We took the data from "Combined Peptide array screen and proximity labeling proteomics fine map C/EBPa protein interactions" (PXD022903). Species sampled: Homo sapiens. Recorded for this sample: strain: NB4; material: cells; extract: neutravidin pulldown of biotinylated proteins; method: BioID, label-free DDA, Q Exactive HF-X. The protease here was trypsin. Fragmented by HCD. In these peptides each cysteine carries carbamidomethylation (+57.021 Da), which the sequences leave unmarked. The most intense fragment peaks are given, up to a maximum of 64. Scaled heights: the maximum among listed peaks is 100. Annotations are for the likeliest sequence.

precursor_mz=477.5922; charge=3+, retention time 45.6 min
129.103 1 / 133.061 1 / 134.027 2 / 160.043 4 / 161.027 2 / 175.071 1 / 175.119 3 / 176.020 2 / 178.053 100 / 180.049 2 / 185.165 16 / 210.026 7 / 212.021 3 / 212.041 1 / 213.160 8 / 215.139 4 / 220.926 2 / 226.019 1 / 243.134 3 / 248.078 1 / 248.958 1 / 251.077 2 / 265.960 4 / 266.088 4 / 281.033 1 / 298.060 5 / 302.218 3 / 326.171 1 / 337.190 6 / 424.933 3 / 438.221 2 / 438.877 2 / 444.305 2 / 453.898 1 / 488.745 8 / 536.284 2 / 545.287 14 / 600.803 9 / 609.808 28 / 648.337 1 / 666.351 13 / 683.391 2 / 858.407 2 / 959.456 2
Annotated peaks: y10^2 609.81, a2 185.17, y9^2 545.29, y11^2 666.35, y10-H2O^2 600.80, y8^2 488.75, b2 213.16, y5^2 337.19, y1 175.12, y3 444.31, y7^2 438.22, y7-NH3 858.41, y8-NH3 959.46, y9-H2O^2 536.28
Possible peptides:
- VLELTSDNDRLR [99%]
Modifications: none; Monoisotopic mass: 1429.7525 Da; Precursor error: +1.6 ppm; Matched intensity: 40%; Bond coverage: 8 of 11; Protein match: CCAAT/enhancer-binding protein alpha (CEBPA, P49715); Protein positions: 314-325; Protein's organism: Homo sapiens; Neutral mass: 1429.755 Da; Residues whose order the peaks leave open: S6-D7, N8-D9, R10-L11